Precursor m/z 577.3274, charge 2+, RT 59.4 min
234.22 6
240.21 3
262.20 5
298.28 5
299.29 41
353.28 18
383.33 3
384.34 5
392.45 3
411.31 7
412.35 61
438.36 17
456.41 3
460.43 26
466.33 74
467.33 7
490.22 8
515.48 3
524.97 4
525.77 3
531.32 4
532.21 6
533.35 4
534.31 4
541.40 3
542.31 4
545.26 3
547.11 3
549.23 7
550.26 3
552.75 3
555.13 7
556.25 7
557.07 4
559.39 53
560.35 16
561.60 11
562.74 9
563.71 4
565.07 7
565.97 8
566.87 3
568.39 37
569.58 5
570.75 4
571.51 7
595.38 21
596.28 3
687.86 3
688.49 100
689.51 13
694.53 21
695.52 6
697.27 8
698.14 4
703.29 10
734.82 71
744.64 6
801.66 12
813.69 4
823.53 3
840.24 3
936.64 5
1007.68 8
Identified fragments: y4 = 460.43, y5 = 559.39, y6 = 688.49, y7 = 801.66, b2 = 240.21, b3 = 353.28, b4 = 466.33, b5 = 595.38, b6 = 694.53, b7 = 823.53, b8 = 936.64, b9 = 1007.68, y5-H2O = 541.40, a4 = 438.36, prec-H2O(2+) = 568.39, b4+i = 467.33, y5+i = 560.35, b5+i = 596.28, y6+i = 689.51, b6+i = 695.52
Peptide call: [Gln->pyro-Glu]-QQLIEVEIAK, 0.99
Mods: cyclisation to pyroglutamate on the N-terminus
Monoisotopic mass: 1152.6390 Da
Precursor mass error: +1.0 ppm
Explained intensity: 54%
Cleavages seen: 8 of 9
From protein: Microtubule cross-linking factor 3 (Mtcl3, Q6NZL0)
Protein's organism: Mus musculus

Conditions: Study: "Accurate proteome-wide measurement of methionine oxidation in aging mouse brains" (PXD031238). Sample origin: Mus musculus. Proteins were subjected to digestion with trypsin. MS/MS on Orbitrap Fusion Lumos, fragmentation by CID. Fragment tolerance: 0.5 m/z.